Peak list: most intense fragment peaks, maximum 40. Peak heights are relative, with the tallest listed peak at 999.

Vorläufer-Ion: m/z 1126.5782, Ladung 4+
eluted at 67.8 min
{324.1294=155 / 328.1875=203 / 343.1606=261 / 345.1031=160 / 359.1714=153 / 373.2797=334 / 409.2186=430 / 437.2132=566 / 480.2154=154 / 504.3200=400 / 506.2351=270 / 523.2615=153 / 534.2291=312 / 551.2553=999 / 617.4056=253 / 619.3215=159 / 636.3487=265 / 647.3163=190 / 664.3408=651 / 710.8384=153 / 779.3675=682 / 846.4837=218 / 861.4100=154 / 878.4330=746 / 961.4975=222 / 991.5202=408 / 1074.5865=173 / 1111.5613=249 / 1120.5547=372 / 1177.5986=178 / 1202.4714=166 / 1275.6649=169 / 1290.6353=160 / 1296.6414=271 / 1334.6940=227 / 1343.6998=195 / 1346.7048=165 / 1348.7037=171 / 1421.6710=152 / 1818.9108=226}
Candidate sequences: not identified
Precursor neutral mass: 4502.284 Da

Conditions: The digesting enzyme was trypsin. Fragmentation was carried out by HCD.